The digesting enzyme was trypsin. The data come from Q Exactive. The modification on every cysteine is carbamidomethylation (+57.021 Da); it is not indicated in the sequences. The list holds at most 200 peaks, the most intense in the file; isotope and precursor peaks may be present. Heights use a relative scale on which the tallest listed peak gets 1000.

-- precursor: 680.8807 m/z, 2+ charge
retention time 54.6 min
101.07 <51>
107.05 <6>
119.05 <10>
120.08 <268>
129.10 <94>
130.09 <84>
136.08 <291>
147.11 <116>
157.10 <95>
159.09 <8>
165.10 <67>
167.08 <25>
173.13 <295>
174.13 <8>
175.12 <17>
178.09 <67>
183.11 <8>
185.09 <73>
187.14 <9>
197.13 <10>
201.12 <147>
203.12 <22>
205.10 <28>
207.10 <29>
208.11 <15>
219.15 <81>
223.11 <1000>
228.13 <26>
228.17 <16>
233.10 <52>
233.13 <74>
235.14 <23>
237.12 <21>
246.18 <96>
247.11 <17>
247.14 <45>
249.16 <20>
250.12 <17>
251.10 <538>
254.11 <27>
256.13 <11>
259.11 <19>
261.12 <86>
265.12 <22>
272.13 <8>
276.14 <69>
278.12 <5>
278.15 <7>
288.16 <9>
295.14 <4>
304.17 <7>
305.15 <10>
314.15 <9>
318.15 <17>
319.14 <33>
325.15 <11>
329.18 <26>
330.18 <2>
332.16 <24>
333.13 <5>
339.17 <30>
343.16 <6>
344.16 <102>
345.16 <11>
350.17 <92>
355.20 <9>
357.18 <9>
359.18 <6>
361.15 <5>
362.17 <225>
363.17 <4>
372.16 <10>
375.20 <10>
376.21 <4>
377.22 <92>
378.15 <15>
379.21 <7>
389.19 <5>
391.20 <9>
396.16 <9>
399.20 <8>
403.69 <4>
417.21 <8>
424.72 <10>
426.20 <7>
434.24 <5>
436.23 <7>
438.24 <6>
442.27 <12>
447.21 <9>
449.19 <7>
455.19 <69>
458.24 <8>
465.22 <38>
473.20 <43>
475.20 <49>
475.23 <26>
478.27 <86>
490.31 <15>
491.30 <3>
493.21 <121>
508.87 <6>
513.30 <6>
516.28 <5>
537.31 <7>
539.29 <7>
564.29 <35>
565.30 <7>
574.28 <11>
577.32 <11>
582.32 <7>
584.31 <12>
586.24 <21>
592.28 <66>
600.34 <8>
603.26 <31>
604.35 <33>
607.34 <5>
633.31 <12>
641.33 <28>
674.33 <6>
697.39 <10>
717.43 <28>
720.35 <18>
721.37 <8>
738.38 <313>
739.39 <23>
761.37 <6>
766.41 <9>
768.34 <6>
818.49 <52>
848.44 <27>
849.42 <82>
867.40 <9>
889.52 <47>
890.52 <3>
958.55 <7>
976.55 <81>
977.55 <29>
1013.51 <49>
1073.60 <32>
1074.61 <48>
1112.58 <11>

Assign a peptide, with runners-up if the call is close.
SLSPSATINLMVK (firm)

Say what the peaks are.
[(147.11, "y1"), (246.18, "y2"), (377.22, "y3"), (490.31, "y4"), (604.35, "y5"), (717.43, "y6"), (818.49, "y7"), (889.52, "y8"), (976.55, "y9"), (1073.60, "y10"), (537.31, "y10 2+"), (201.12, "b2"), (288.16, "b3"), (129.10, "y1-H2O"), (130.09, "y1-NH3"), (228.17, "y2-H2O"), (958.55, "y9-H2O"), (183.11, "b2-H2O"), (173.13, "a2"), (174.13, "a2 M+1"), (890.52, "y8 M+1"), (977.55, "y9 M+1")]
Another precursor seems to contribute: SYVFQPYTMVK, charge 2, m/z 681.84; its peaks: b2 251.10, b3 350.17, y4 478.27, y5 641.33, y6 738.38, y8 1013.51, y9 1112.58